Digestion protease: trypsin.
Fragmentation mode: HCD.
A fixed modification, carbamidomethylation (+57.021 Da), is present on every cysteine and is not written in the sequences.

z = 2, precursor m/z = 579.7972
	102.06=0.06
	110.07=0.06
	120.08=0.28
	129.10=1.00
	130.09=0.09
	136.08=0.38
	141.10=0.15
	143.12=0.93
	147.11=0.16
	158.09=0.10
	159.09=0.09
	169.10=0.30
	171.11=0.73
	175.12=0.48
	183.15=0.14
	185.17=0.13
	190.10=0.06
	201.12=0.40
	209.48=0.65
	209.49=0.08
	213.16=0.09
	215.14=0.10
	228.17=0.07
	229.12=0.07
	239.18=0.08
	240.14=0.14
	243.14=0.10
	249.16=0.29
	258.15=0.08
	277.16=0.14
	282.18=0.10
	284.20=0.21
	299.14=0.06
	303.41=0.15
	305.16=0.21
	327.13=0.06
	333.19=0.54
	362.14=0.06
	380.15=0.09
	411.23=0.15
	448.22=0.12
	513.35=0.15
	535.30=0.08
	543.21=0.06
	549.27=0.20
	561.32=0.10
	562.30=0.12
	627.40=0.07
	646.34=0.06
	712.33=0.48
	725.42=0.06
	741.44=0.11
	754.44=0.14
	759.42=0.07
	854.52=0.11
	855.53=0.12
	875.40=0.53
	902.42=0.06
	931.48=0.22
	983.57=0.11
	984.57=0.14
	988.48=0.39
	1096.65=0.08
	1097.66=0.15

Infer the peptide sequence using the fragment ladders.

At charge 2+, a precursor m/z of 579.7972 gives a neutral mass of 1157.580 Da.

The y-ion series, read from the C-terminus, with a start of 19.018 (water plus a proton):
y1 147.11: +128.09 = K
y2 333.19: +186.08 = W
y3 448.22: +115.03 = D
y4 549.27: +101.05 = T
y5 712.33: +163.06 = Y
y6 875.40: +163.07 = Y
y7 988.48: +113.08 = L/I
Whole peptide (MH+) minus the last y ion: 170.11 = a gap (could be A + V, or G + L/I, in either order)

b series (read from the N-terminus; start 1.007, a proton):
b2 171.11: +170.10 = a gap (could be A + V, or G + L/I, in either order)
b3 284.20: +113.09 = L/I

The steps fix (170.10 Da)LYYTDWK, where a mass stands for residues that they leave open. L = Leu or Ile.

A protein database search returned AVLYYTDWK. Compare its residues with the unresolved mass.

The gap of 170.10 is AV, calculated 170.106.
The whole peptide comes to 1157.576 Da, against 1157.580 measured.

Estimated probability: 99%
Fragment assignments: [(129.10, "y1-H2O"), (130.09, "y1-NH3"), (136.08, "imm(Y)"), (143.12, "a2"), (147.11, "y1"), (159.09, "imm(W)"), (171.11, "b2"), (284.20, "b3"), (333.19, "y2"), (362.14, "int. YTD-H2O"), (380.15, "int. YTD"), (448.22, "y3"), (543.21, "int. YYTD"), (549.27, "y4"), (712.33, "y5"), (875.40, "y6"), (988.48, "y7")]